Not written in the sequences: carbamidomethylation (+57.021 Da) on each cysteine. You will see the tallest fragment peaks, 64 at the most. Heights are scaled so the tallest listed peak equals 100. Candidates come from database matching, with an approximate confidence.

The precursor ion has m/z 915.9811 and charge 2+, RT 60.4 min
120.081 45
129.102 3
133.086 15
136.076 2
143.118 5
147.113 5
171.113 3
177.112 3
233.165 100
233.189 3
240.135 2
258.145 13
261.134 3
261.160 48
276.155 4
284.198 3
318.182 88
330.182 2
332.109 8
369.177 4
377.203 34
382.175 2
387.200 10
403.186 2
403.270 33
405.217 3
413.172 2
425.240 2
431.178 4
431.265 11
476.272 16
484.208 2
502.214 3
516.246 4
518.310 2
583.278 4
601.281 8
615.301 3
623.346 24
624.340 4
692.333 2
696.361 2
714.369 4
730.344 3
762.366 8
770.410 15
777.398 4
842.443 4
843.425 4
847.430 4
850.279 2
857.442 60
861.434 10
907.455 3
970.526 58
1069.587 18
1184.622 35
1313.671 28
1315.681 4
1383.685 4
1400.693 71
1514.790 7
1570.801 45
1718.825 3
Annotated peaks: 120.081 [immonium F] | 129.102 [y(1)-H2O] | 143.118 [internal-IG-CO] | 147.113 [y(1)] | 171.113 [internal-IG] | 233.165 [a(2)] | 258.145 [y(2)-H2O] | 261.160 [b(2)] | 276.155 [y(2)] | 284.198 [internal-IGL] | 318.182 [b(3)] | 332.109 [internal-SED] | 377.203 [y(3)] | 382.175 [internal-SFF] | 403.270 [a(4)] | 431.178 [internal-SEDV] | 431.265 [b(4)] | 476.272 [y(4)] | 623.346 [y(5)] | 692.333 [y(12)-NH3++] | 762.366 [b(7)] | 770.410 [y(6)] | 777.398 [y(14)-NH3++] | 842.443 [y(15)++] | 843.425 [b(8)-H2O] | 857.442 [y(7)] | 861.434 [b(8)] | 970.526 [y(8)] | 1069.587 [y(9)] | 1184.622 [y(10)] | 1313.671 [y(11)] | 1383.685 [y(12)-NH3] | 1400.693 [y(12)] | 1570.801 [y(14)]
Proposed sequence: FIGLSEDVISFFVTEK
Confidence in the match: firm, 99%
Competing matches: none
Modified residues: none
Molecular formula: C87H131N17O26
Error: +1.4 ppm
Matched intensity: 87%
Cleavages seen: 15 of 15
Protein match: GRB2-associated and regulator of MAPK protein 1 (GAREM1, Q9H706)
Organism: Homo sapiens
Neutral mass: 1829.948 Da
Order not shown by the fragments: none

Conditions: The origin of the sample is Homo sapiens. The sample was digested using trypsin. Fragmentation | HCD.